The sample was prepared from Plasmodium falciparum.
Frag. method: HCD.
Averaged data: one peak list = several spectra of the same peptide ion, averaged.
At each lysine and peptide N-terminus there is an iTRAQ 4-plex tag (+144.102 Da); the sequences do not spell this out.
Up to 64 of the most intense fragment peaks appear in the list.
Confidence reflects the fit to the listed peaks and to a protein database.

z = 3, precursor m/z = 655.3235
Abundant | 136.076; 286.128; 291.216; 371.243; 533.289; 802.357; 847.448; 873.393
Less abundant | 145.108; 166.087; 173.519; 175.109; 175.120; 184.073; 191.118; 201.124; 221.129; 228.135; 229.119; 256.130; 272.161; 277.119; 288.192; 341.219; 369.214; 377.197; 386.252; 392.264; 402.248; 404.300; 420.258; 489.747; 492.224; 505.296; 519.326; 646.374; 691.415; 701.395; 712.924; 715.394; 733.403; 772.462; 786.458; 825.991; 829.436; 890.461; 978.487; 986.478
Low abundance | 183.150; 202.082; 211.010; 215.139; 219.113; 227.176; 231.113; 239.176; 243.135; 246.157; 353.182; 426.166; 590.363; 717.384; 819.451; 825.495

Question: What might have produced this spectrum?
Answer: TVGMLSNMIAFYDMAR
Match confidence: 99%
Lower-ranked matches: none close

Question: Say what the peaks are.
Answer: 175.12 is y1 +R | 377.20 is y3 +MA | 492.22 is y4 +D | 802.36 is y6 +FY | 873.39 is y7 +A | 986.48 is y8 +I | 246.16 is b1 +T | 402.25 is b3 +VG | 533.29 is b4 +M | 646.37 is b5 +L | 733.40 is b6 +S | 847.45 is b7 +N | 978.49 is b8 +M | 715.39 is b6-H2O | 829.44 is b7-H2O | 505.30 is a4 | 819.45 is a7 | 184.07 is internal-SN-H2O | 191.12 is internal-AF-CO | 201.12 is internal-LS | 202.08 is internal-SN | 219.11 is internal-AF | 426.17 is internal-FYD | 136.08 is immonium Y | 145.11 is cleaved tag

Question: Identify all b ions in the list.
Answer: b1, b3, b4, b5, b6, b7 and b8.

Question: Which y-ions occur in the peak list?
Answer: y1, y3, y4, y6, y7 and y8.

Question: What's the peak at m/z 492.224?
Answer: mz=492.224; ion=y4; description=the last 4 residues (DMAR), charge 1+